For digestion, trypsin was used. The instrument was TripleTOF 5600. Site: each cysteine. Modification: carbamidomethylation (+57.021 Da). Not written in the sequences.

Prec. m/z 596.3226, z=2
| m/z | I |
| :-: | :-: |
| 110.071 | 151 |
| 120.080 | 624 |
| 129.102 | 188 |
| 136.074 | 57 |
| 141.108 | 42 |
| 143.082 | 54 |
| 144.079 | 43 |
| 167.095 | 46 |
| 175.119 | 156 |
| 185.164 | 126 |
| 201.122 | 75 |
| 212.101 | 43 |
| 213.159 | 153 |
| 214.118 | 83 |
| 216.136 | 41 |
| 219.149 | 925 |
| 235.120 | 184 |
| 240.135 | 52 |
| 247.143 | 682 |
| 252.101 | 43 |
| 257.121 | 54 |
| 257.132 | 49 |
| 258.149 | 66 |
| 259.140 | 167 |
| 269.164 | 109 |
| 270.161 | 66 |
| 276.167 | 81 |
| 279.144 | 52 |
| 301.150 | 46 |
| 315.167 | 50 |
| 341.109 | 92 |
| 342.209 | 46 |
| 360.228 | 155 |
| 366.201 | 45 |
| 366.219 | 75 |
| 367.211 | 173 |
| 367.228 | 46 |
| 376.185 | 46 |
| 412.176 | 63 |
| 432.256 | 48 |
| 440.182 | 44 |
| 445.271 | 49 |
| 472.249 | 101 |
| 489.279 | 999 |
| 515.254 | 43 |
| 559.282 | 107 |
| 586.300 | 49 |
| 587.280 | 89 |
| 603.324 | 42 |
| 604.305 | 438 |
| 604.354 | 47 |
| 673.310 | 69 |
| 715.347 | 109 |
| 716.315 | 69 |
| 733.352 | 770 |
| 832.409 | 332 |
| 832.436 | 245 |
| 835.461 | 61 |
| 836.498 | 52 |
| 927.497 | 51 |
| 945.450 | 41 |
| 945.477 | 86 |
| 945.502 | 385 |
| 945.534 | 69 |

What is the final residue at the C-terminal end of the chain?
Arginine, R.

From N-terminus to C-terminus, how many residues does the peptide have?
Its length is 10 residues.

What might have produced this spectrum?
FVLVEDDAKR (0.99)

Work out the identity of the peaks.
175.119: y1
489.279: y4
604.305: y5
733.352: y6
945.502: y8
247.143: b2
360.228: b3
472.249: y4-17
586.300: y5-18
587.280: y5-17
716.315: y6-17
927.497: y8-18
219.149: a2
185.164: internal VL-28
213.159: internal VL
315.167: internal DAK
120.080: immonium F

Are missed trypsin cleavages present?
1, on the C-terminal side of K9.

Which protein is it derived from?
Family with sequence similarity 43 member B (FAM43B, G3MXB0), residues 9 to 18.

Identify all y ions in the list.
y1, y4, y5, y6 and y8.